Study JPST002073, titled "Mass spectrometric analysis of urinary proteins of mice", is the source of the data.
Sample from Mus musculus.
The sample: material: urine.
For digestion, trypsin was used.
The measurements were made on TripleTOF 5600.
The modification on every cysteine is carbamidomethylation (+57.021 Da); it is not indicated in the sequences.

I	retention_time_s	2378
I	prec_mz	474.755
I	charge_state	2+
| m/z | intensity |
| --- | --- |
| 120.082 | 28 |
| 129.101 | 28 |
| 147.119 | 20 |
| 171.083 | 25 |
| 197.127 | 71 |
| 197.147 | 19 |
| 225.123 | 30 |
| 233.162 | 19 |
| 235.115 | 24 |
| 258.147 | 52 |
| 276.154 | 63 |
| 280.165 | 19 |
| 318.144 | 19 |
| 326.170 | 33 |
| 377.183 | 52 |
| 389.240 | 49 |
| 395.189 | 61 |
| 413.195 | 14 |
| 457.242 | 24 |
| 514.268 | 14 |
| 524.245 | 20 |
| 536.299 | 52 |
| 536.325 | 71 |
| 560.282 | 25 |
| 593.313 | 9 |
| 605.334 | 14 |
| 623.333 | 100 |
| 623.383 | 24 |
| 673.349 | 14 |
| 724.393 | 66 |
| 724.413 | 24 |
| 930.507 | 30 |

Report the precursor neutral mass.
947.495 Da, where the mass equals 2 times (m/z − 1.00728).

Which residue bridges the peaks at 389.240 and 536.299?
Between the peaks lies a gap of 147.059, matching phenylalanine (F), for which the residue mass is 147.068.

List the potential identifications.
(pyro)-QLTSFIEK
Confidence: confident, 99%
Next best: none found

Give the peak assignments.
120.08 = immonium F, 129.10 = y1-H2O, 197.13 = a2, 225.12 = b2, 258.15 = y2-H2O, 276.15 = y2, 326.17 = b3, 389.24 = y3, 395.19 = b4-H2O, 413.20 = b4, 536.30 = y4, 560.28 = b5, 605.33 = y5-H2O, 623.33 = y5, 673.35 = b6, 724.39 = y6

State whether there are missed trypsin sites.
Missed cleavages: none.